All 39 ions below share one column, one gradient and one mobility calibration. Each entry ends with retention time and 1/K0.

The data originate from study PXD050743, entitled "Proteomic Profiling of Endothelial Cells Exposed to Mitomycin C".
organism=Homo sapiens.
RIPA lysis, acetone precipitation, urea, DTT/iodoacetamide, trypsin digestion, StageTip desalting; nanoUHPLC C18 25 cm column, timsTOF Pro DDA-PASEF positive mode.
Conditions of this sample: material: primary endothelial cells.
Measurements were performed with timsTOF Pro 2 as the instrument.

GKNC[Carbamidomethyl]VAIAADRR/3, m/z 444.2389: 7.7 min, 1/K0 0.771
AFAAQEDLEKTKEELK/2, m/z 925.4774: 24.1 min, 1/K0 1.196
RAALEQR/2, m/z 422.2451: 5.5 min, 1/K0 0.787
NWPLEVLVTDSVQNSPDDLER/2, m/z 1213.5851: 58.7 min, 1/K0 1.321
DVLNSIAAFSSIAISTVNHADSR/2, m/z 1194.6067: 62.6 min, 1/K0 1.444
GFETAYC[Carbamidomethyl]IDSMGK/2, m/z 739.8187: 31.2 min, 1/K0 1.011
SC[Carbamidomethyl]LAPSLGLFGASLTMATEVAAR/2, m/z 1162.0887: 62.3 min, 1/K0 1.306
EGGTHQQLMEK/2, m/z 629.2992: 7.6 min, 1/K0 0.953
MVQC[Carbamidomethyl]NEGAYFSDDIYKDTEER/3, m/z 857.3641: 32.0 min, 1/K0 0.995
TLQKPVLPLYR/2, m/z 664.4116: 31.3 min, 1/K0 0.987
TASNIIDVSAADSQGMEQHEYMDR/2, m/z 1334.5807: 32.1 min, 1/K0 1.316
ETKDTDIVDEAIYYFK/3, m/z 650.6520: 53.5 min, 1/K0 0.937
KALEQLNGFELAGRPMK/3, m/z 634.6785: 31.6 min, 1/K0 0.921
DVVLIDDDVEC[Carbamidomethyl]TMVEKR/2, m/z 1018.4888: 39.3 min, 1/K0 1.233
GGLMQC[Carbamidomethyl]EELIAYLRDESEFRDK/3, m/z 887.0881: 52.2 min, 1/K0 1.060
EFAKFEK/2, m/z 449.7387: 11.6 min, 1/K0 0.829
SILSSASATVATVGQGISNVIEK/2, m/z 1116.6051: 60.8 min, 1/K0 1.288
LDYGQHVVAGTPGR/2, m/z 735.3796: 15.9 min, 1/K0 1.023
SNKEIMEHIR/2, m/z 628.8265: 10.3 min, 1/K0 0.959
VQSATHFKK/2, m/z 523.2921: 5.7 min, 1/K0 0.867
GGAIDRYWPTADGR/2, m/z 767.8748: 26.2 min, 1/K0 1.040
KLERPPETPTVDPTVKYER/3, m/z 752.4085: 18.8 min, 1/K0 0.991
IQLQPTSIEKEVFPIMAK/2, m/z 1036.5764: 53.8 min, 1/K0 1.267
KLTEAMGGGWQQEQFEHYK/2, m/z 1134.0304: 26.0 min, 1/K0 1.242
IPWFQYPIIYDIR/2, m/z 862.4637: 61.5 min, 1/K0 1.126
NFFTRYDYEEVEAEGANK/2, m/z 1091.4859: 32.5 min, 1/K0 1.211
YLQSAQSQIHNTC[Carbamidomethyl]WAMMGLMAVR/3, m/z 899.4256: 53.6 min, 1/K0 1.152
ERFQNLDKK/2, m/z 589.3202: 7.5 min, 1/K0 0.917
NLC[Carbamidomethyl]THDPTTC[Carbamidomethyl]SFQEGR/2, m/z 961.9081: 14.9 min, 1/K0 1.123
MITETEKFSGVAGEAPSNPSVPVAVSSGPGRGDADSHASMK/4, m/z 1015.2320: 31.4 min, 1/K0 1.172
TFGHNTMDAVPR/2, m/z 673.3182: 15.9 min, 1/K0 1.015
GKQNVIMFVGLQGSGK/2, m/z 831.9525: 36.0 min, 1/K0 1.090
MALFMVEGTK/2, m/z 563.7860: 40.7 min, 1/K0 0.882
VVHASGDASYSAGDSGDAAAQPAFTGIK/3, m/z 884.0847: 24.8 min, 1/K0 1.018
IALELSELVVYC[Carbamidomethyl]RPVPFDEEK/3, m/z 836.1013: 57.4 min, 1/K0 1.030
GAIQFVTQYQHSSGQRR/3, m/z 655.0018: 20.7 min, 1/K0 0.906
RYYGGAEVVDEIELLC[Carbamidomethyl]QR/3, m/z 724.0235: 49.7 min, 1/K0 0.999
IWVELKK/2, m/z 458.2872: 21.6 min, 1/K0 0.811
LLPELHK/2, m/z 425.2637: 17.7 min, 1/K0 0.786